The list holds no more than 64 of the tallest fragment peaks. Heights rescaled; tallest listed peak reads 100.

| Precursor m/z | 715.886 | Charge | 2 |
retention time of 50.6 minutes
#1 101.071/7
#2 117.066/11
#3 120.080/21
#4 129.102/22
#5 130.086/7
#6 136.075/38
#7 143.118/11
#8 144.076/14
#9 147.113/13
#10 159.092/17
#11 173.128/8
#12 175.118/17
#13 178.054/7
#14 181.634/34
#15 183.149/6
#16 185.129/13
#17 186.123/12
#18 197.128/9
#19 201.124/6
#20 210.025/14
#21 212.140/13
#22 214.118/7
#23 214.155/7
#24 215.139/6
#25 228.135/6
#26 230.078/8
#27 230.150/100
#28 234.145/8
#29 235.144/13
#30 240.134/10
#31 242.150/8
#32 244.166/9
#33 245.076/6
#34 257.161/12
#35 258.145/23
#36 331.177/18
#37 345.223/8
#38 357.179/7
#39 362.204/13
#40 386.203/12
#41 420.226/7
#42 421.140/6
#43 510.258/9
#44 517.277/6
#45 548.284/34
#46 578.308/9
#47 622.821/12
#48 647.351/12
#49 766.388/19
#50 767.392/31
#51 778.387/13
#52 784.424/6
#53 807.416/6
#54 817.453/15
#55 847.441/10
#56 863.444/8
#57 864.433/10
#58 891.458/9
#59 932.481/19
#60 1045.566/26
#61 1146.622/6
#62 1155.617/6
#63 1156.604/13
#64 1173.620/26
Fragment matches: {"147.113": "y1", "234.145": "y2", "362.204": "y4", "548.284": "y5", "647.351": "y6", "817.453": "y8", "932.481": "y9", "1045.566": "y10", "1173.620": "y11", "258.145": "b2", "386.203": "b3", "784.424": "b7", "129.102": "y1-H2O", "130.086": "y1-NH3", "1155.617": "y11-H2O", "1156.604": "y11-NH3", "578.308": "y11-H2O++", "240.134": "b2-H2O", "767.392": "b7-NH3", "117.066": "a1", "230.150": "a2", "214.155": "IQ-CO internal", "242.150": "IQ internal", "357.179": "QLD internal", "101.071": "immonium Q", "159.092": "immonium W"}
Sequence: [+57.0215]-SIQLDGLVWGASK
Confidence in the match: tentative, 60%
Other possibilities: nothing close

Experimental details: Species: Mus musculus. Sample conditions: material: keratinocytes; genotype: Cre-inducible TurboID-MAP3K1 transgenic. Protein digestion was performed with trypsin. Run on Orbitrap Eclipse, fragmented with HCD.